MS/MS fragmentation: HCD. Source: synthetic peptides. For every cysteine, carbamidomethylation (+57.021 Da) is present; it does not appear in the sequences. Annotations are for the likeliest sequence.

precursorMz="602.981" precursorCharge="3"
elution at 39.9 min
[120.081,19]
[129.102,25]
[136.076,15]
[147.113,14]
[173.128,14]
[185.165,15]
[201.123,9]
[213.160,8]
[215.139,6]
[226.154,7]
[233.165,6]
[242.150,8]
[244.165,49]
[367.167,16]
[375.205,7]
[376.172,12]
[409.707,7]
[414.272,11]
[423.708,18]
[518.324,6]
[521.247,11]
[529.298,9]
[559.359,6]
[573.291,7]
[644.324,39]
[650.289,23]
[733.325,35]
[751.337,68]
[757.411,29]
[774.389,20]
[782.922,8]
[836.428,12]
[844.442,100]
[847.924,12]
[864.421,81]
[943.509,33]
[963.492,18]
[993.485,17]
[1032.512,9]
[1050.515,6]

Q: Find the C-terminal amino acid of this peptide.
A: Lysine (K)

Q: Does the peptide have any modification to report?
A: Modifications to report: none.

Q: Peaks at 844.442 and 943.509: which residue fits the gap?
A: The gap equals 99.067 and corresponds to valine (V), which has a residue mass of 99.068.

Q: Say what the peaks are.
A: 147.113 [y1], 244.165 [y2], 414.272 [y4], 529.298 [y5], 644.324 [y6], 757.411 [y7], 844.442 [y8], 943.509 [y9], 521.247 [b4], 650.289 [b5], 751.337 [b6], 376.172 [b6²⁺], 864.421 [b7], 963.492 [b8], 1050.515 [b9], 129.102 [y1-H2O], 226.154 [y2-H2O], 733.325 [b6-H2O], 367.167 [b6-H2O²⁺], 423.708 [b7-H2O²⁺], 1032.512 [b9-H2O], 836.428 [a7], 173.128 [SL-CO internal], 185.165 [LV-CO internal], 201.123 [SL internal], 213.160 [LV internal], 215.139 [TL internal], 136.076 [immonium Y]

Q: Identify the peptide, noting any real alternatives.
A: RSNYETLVSLDDGLPK, confident, 99%

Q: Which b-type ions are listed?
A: b4, b5, b6, b7, b8 and b9.

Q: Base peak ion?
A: Ion: y8. m/z: 844.442. Corresponds to the last 8 residues (SLDDGLPK), charge 1+.

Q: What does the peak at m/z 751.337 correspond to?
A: Ion: b6. m/z: 751.337. Corresponds to the first 6 residues (RSNYET), charge 1+.

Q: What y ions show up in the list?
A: y1, y2, y4, y5, y6, y7, y8 and y9.